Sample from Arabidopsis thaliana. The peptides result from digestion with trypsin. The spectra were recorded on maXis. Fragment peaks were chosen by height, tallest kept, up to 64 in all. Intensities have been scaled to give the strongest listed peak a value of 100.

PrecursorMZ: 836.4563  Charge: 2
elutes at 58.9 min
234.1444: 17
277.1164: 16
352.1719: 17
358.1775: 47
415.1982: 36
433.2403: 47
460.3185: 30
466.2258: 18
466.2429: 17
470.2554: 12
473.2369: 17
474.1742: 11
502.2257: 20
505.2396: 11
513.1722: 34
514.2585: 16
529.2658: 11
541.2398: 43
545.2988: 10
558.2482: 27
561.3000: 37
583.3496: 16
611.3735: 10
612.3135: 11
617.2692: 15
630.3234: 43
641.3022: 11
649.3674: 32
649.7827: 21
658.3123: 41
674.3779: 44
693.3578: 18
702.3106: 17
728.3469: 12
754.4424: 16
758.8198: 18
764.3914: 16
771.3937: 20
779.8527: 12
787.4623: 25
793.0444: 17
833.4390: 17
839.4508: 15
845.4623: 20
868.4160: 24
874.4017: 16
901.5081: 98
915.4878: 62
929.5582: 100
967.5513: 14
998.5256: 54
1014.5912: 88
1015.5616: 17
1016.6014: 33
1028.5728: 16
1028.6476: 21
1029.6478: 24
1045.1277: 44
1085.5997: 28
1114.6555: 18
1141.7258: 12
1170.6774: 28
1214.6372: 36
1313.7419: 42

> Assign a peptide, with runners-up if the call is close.
(-17.03)-QFVGSGVLNLLQSQAK - 99%

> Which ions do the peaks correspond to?
358.18: b3
415.20: b4
433.24: y4
502.23: b5
541.24: b6-H2O
561.30: y5
630.32: a7
649.37: y13-NH3(2+)
658.31: b7
674.38: y6
771.39: b8
787.46: y7
868.42: b9-NH3
901.51: y8
998.53: b10
1014.59: y9
1170.68: y11